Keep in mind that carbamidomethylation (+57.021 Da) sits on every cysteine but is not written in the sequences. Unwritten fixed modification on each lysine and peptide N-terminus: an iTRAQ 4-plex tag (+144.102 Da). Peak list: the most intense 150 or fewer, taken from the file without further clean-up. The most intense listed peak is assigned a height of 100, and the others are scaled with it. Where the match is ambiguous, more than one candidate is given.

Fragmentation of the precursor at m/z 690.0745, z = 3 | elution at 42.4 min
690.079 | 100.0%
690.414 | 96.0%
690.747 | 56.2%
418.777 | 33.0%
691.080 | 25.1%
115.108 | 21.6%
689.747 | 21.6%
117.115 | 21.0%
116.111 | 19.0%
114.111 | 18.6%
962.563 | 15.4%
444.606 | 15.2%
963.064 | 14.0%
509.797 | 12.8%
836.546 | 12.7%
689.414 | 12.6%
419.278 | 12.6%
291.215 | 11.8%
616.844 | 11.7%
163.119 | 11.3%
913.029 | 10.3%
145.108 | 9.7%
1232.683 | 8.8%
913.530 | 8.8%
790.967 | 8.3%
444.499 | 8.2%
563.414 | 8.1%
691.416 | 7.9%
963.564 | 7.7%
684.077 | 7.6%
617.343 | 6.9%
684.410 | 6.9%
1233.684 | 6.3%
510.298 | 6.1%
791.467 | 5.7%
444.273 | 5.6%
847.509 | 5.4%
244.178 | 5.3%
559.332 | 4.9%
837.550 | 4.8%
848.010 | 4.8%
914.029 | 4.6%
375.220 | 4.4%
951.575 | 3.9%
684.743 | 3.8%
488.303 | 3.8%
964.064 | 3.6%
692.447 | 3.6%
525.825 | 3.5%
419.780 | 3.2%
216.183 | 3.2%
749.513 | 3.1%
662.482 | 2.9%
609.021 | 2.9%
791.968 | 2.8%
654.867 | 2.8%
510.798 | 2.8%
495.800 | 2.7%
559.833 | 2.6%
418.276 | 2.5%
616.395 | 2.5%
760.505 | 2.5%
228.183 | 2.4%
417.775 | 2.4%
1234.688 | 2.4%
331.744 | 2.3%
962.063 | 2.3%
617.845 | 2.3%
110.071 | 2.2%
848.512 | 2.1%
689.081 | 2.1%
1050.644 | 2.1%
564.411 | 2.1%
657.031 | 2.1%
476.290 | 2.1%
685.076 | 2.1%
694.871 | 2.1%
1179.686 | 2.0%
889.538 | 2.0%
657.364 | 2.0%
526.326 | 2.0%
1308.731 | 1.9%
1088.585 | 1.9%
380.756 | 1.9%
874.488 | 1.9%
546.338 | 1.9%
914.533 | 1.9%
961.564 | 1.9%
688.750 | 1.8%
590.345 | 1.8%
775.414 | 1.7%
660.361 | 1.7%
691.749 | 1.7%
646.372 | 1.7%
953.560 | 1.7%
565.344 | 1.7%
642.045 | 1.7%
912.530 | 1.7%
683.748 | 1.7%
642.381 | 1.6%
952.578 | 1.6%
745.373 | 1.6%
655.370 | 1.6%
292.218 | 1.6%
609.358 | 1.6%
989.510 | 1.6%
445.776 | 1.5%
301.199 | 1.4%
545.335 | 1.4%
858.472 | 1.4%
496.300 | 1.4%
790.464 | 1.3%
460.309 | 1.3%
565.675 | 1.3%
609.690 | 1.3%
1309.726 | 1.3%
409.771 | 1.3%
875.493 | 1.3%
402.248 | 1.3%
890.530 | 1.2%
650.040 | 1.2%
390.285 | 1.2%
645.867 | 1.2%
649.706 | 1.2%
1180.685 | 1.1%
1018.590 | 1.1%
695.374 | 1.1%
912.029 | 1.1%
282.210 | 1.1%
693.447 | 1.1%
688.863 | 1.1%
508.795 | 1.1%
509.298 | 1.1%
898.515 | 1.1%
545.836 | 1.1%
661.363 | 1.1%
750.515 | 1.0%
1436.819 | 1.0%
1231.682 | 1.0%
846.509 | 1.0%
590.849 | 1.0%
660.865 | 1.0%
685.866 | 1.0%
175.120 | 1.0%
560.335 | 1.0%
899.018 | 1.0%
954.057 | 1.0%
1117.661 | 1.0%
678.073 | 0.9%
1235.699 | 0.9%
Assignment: VMIKEEVDSSVKK (99%)
Monoisotopic mass: 2067.2097 Da; Error: -3.9 ppm; Share of listed intensity explained: 77%; Bonds covered: 12 of 12; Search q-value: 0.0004; From protein: SPATS2-like protein (SPATS2L, Q9NUQ6); Protein positions: 240-252; Precursor neutral mass: 2067.202 Da
Fragment matches: 114.111 = reporter | 115.108 = reporter | 116.111 = reporter | 117.115 = reporter | 145.108 = intact tag | 216.183 = a1 | 244.178 = b1 | 282.210 = y2^2 | 291.215 = y1 | 292.218 = y1 isotope | 331.744 = y3^2 | 375.220 = b2 | 380.756 = b4^2 | 402.248 = internal KE | 409.771 = y5-H2O^2 | 418.777 = y5^2 | 419.278 = y5^2 isotope | 419.780 = y5^2 2nd isotope | 460.309 = a3 | 476.290 = y6^2 | 488.303 = b3 | 509.797 = b6^2 | 510.298 = b6^2 isotope | 510.798 = b6^2 2nd isotope | 525.825 = y7^2 | 526.326 = y7^2 isotope | 546.338 = internal SSVK | 559.332 = b7^2 | 559.833 = b7^2 isotope | 560.335 = b7^2 2nd isotope | 563.414 = y2 | 565.344 = y11^3 | 565.675 = y11^3 isotope | 590.345 = y8^2 | 590.849 = y8^2 isotope | 609.021 = y12^3 | 609.358 = y12^3 isotope | 609.690 = y12^3 2nd isotope | 616.844 = b8^2 | 617.343 = b8^2 isotope | 617.845 = b8^2 2nd isotope | 645.867 = y9-H2O^2 | 646.372 = internal MIKE | 654.867 = y9^2 | 655.370 = y9^2 isotope | 660.361 = b9^2 | 660.865 = b9^2 isotope | 661.363 = b9^2 2nd isotope | 662.482 = y3 | 684.077 = prec-H2O^3 | 684.410 = prec-H2O^3 isotope | 684.743 = prec-H2O^3 2nd isotope | 685.076 = prec-H2O^3 3rd isotope | 690.079 = prec^3 | 690.414 = prec^3 isotope | 690.747 = prec^3 2nd isotope | 691.080 = prec^3 3rd isotope | 694.871 = b10-H2O^2 | 695.374 = b10-H2O^2 isotope | 749.513 = y4 | 750.515 = y4 isotope | 760.505 = b4 | 790.967 = y10^2 | 791.467 = y10^2 isotope | 791.968 = y10^2 2nd isotope | 836.546 = y5 | 837.550 = y5 isotope | 847.509 = y11^2 | 848.010 = y11^2 isotope | 848.512 = y11^2 2nd isotope | 889.538 = b5 | 913.029 = y12^2 | 913.530 = y12^2 isotope | 914.029 = y12^2 2nd isotope | 914.533 = y12^2 3rd isotope | 951.575 = y6 | 952.578 = y6 isotope | 1018.590 = b6 | 1050.644 = y7 | 1117.661 = b7 | 1179.686 = y8 | 1180.685 = y8 isotope | 1232.683 = b8 | 1233.684 = b8 isotope | 1234.688 = b8 2nd isotope | 1235.699 = b8 3rd isotope | 1308.731 = y9 | 1309.726 = y9 isotope

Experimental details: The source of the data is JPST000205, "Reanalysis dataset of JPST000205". Source organism: Homo sapiens. iTRAQ 4-plex labelled peptides from HCT116 clones, SCX fractionation, reversed-phase LC-MS/MS on LTQ Orbitrap Velos with HCD (and CID) fragmentation. Sample details: strain: HCT116; material: cells; health: colorectal cancer; itraq mix: metastatic clone (116, 117) vs non-metastatic parent clone (114, 115). The protease here was trypsin. The data come from LTQ Orbitrap Velos.